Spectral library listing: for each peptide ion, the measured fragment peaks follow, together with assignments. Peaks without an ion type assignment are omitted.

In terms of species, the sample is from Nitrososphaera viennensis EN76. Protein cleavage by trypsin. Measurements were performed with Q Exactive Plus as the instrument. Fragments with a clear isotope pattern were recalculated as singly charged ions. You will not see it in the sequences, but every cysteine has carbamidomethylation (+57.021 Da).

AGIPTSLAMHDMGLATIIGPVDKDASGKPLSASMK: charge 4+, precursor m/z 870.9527
242.150 7 b_3+
523.255 4 y_5+
733.391 29 y_7+
918.506 4 y_9+
1005.540 5 y_10+
1076.576 10 y_11+
1191.602 7 y_12+
1225.571 20 b_12+
1282.593 8 b_13+
1319.701 10 y_13+
1395.682 5 b_14+
1434.724 8 y_14+
1549.746 12 b_16-H2O+
1630.849 45 y_16+
1687.869 88 y_17+
1782.944 4 y_18-H2O+
1800.953 83 y_18+
1914.034 18 y_19+
2015.083 17 y_20+
2086.128 15 y_21+
2387.264 6 y_24+
2502.310 9 y_25+
2639.357 13 y_26+
2770.389 7 y_27+
2841.438 7 y_28+
3041.549 12 y_30+
3142.596 14 y_31+
3221.640 11 y_32-H2O+
3239.646 100 y_32+
Conf.: confident